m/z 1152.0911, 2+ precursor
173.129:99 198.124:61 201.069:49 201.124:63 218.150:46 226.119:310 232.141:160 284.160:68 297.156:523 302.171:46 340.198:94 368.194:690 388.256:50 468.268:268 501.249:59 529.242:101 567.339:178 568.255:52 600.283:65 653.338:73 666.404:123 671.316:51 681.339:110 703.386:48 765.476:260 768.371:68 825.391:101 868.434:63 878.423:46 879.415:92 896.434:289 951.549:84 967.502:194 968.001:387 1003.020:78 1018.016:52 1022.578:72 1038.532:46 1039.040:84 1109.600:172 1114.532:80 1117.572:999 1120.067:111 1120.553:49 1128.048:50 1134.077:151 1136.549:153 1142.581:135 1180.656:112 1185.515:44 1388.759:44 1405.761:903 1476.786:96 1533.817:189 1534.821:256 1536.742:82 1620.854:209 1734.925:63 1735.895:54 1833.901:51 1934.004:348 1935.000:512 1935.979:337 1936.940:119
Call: [+42.0106]-QAAPC[+57.0215]LSGAPQASAADVVVVHGR
Estimated confidence: 90%
Monoisotopic mass: 2302.1488 Da
Error: +8.2 ppm
Share of listed intensity explained: 49%
Bonds covered: 14 of 22
From protein: 3-ketoacyl-CoA thiolase, peroxisomal (ACAA1, P09110)
Position in protein: 22-44
Taxon: Homo sapiens
Neutral mass: 2302.168 Da
What each peak is: 226.119 internal GAP | 232.141 y2 | 297.156 internal APQ | 368.194 internal APQA | 468.268 y4 | 567.339 y5 | 666.404 y6 | 703.386 y14²⁺ | 765.476 y7 | 951.549 y9 | 1022.578 y10 | 1109.600 y11 | 1180.656 y12 | 1405.761 y14 | 1476.786 y15 | 1533.817 y16 | 1534.821 y16+i | 1620.854 y17 | 1935.000 b20

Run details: Sample organism: Homo sapiens. MS2 fragmentation method: HCD.